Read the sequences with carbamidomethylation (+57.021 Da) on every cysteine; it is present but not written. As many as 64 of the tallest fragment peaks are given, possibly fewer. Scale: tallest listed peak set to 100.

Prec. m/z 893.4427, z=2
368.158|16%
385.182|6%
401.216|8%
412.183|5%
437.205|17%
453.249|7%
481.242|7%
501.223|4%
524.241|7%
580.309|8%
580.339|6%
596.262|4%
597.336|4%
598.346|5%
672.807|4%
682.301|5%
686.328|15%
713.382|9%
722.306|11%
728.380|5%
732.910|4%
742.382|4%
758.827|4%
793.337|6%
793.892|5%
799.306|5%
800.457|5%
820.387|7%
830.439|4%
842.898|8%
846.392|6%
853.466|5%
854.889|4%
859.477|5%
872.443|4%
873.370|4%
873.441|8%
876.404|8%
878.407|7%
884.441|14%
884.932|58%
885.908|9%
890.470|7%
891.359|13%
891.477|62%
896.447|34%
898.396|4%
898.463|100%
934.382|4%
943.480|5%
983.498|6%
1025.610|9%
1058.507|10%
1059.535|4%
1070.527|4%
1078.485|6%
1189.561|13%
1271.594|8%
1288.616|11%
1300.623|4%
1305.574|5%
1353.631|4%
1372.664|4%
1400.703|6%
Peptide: QAGGAIVMDADATSTLHK (prob. 90%)
PTMs: none
Chemical formula: C74H124N22O27S
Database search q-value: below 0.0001
Measured neutral mass: 1784.871 Da
Ions assigned:
- 368.158: b(5)-NH3
- 385.182: b(5)
- 481.242: b(6)-NH3
- 580.309: b(7)-NH3
- 597.336: b(7)
- 728.380: b(8)
- 793.892: y(16)++
- 820.387: b(17)++
- 872.443: y(8)
- 884.441: p-H2O++
- 884.932: p-NH3++
- 943.480: y(9)
- 1058.507: y(10)
- 1189.561: y(11)
- 1271.594: y(12)-NH3
- 1288.616: y(12)

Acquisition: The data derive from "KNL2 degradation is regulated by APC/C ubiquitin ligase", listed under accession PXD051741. Sample source (organism): Arabidopsis thaliana. Protease used: trypsin. Acquisition was done on maXis.